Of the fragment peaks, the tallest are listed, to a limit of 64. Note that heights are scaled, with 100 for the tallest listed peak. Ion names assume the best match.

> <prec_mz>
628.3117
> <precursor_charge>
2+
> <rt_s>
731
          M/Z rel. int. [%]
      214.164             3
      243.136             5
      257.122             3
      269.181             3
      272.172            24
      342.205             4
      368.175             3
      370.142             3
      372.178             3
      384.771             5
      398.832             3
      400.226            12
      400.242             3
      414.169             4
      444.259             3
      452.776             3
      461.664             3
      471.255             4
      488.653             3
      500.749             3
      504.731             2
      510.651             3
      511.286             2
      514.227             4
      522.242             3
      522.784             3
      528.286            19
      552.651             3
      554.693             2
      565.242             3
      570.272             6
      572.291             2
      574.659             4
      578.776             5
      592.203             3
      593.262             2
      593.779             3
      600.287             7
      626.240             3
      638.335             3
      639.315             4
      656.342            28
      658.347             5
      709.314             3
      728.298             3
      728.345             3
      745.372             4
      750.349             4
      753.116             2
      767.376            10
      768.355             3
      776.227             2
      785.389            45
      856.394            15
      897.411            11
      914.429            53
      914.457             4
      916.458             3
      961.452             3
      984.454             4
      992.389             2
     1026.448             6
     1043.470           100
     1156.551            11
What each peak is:
- internal QQ, 257.122
- y2, 272.172
- b3, 342.205
- y3, 400.226
- y8++, 522.242
- y4, 528.286
- y9-NH3++, 570.272
- a5, 572.291
- y9++, 578.776
- b5, 600.287
- y5-NH3, 639.315
- y5, 656.342
- b6, 728.345
- y6-H2O, 767.376
- y6-NH3, 768.355
- y6, 785.389
- b7, 856.394
- y7-NH3, 897.411
- y7, 914.429
- b8, 984.454
- y8-NH3, 1026.448
- y8, 1043.470
- y9, 1156.551
What it could be: {"VLEEEQQQPR": "99%"}
Mods: none
Calculated mass: 1254.6204 Da
Error: -9.2 ppm
Cleavages seen: 8 of 9
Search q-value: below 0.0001

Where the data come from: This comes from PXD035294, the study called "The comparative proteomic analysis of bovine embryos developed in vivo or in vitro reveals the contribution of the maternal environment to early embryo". Sample: Bos taurus. The sample: material: pool of 4 embryos; time: 4-6 cell stage. Protein digestion was performed with trypsin. Acquisition was done on timsTOF.